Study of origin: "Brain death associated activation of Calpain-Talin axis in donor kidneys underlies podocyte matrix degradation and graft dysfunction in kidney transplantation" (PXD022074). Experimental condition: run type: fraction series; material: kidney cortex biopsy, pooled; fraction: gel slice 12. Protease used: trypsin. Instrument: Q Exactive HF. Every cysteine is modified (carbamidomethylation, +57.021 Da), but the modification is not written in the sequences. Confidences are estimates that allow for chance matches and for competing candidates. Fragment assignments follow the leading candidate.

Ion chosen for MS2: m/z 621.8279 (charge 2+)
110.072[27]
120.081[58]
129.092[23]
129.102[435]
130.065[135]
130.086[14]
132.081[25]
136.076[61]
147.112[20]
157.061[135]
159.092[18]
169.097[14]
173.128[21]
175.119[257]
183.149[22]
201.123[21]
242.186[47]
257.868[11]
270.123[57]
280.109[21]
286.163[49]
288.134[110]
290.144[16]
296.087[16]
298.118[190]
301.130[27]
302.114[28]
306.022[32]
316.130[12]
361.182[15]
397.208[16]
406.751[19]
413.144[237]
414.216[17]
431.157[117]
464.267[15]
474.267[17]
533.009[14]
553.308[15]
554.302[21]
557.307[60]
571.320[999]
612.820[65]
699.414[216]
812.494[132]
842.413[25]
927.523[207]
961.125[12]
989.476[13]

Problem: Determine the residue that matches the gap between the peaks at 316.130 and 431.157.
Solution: Here the gap is 115.027, a match for aspartate (D) with its residue mass of 115.027.

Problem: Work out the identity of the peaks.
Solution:
175.119 y(1)
290.144 y(2)
361.182 y(3)
474.267 y(4)
571.320 y(5)
286.163 y(5)^2
699.414 y(6)
812.494 y(7)
406.751 y(7)^2
927.523 y(8)
464.267 y(8)^2
557.307 y(9)^2
316.130 b(2)
431.157 b(3)
553.308 y(5)-H2O
298.118 b(2)-H2O
413.144 b(3)-H2O
288.134 a(2)
612.820 p-H2O^2
242.186 int LK
302.114 int WD
397.208 int PIAD
159.092 immonium W

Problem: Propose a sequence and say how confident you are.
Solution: EWDLKPIADR
Probability: 0.99

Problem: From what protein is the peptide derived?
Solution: Delta-1-pyrroline-5-carboxylate dehydrogenase, mitochondrial (ALDH4A1, P30038), residues 115 to 124.

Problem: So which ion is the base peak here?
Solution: The m/z 571.320 peak is y(5), meaning the last 5 residues (PIADR), charge 1+.

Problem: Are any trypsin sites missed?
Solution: It has none.

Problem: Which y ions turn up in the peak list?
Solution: y1, y2, y3, y4, y5, y6, y7, y8 and y9.